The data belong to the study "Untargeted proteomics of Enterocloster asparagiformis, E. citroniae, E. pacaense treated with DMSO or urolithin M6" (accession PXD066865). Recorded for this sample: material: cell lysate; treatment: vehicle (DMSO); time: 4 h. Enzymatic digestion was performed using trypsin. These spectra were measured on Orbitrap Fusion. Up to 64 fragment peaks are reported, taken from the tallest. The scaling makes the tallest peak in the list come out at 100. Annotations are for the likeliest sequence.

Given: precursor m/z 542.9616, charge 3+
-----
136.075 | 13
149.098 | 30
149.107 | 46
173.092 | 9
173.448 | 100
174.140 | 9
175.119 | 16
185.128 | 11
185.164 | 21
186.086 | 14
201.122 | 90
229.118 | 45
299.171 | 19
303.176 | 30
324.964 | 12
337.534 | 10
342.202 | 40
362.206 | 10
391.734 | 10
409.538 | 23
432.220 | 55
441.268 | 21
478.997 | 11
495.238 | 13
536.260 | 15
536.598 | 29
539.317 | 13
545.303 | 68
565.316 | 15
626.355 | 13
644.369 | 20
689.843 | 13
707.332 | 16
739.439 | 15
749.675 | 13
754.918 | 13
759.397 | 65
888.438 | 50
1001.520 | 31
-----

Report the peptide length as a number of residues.
Peptide length = 14 residues.

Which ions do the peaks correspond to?
y1+ at 175.119, y2+ at 303.176, y3+ at 432.220, y4+ at 545.303, y5+ at 644.369, y6+ at 759.397, y7+ at 888.438, y8+ at 1001.520, b2+ at 229.118, b3+ at 342.202, b4+ at 441.268, b6+ at 626.355, b7+ at 739.439, a2+ at 201.122, internal GQ at 186.086, internal GQI at 299.171

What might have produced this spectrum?
DILVGQIEDVIEQR
Certainty: almost certain, 99%

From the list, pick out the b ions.
b2, b3, b4, b6 and b7.

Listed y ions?
y1, y2, y3, y4, y5, y6, y7 and y8.